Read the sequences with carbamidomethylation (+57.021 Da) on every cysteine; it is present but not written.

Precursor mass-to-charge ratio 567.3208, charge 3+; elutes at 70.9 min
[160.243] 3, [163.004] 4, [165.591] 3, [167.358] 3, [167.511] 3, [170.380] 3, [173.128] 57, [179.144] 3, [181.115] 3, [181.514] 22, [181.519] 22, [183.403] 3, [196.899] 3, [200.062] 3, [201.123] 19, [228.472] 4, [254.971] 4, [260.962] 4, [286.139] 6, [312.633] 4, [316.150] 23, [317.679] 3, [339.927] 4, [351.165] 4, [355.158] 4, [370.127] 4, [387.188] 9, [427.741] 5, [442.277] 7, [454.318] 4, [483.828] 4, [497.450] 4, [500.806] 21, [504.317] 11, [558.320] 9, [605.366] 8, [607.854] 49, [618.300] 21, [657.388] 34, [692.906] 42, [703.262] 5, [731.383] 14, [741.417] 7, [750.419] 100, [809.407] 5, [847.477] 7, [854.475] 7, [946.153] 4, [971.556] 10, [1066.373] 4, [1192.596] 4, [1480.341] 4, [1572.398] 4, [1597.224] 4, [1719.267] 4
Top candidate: SLDAVVDAFLARPAVR - 90%
Modifications: none
Elemental formula: C76H126N22O22
Precursor error: -0.7 ppm
Source protein: Uncharacterized protein (CHLRE_01g032700v5, A8HQP1)
Measured neutral mass: 1698.941 Da
Peak assignments: 442.277 y4, 500.806 y9^2+, 558.320 y10^2+, 607.854 y11^2+, 657.388 y12^2+, 692.906 y13^2+, 750.419 y14^2+, 201.123 b2, 316.150 b3, 387.188 b4, 741.417 y14-18^2+, 173.128 a2, 286.139 internal DAV

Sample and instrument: The sample was sourced from Chlamydomonas reinhardtii. Recorded for this sample: strain: CC-4422 (dhc1b-3, mt+); genotype: dhc1b-3 temperature-sensitive dynein-2 heavy chain mutant; material: cilia; treatment: 34 °C for 10 hours, in situ DSSO cross-linking; medium: Tris-acetate-phosphate (TAP); extract: DSSO cross-linked peptides, size exclusion chromatography fraction; fraction: SEC C4. The digestion used trypsin. The data come from Orbitrap Eclipse.